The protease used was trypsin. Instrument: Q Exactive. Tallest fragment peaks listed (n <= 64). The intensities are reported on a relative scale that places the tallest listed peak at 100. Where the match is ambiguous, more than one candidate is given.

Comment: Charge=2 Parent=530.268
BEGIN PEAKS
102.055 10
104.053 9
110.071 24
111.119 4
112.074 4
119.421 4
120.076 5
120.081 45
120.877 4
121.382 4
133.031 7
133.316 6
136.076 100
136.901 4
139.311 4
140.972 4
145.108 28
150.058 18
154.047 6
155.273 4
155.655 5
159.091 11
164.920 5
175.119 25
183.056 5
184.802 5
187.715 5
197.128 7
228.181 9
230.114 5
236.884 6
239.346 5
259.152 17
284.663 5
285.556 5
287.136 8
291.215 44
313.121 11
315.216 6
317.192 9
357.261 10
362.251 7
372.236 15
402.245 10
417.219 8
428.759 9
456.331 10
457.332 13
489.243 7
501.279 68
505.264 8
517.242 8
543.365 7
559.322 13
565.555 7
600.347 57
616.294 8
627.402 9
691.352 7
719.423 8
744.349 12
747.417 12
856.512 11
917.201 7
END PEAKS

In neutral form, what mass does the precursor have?
It comes to 1058.521 Da, via (m/z − 1.00728) × 2.

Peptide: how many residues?
It contains 7 residues.

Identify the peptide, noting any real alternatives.
[iTRAQ4plex]-NLEVFYM
Confidence: 98%
Close rivals: n/a

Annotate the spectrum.
102.06 is imm. E, 104.05 is imm. M, 120.08 is imm. F, 136.08 is imm. Y, 145.11 is cleaved tag, 150.06 is y1, 259.15 is b1, 313.12 is y2, 372.24 is b2, 501.28 is b3, 600.35 is b4, 719.42 is a5, 747.42 is b5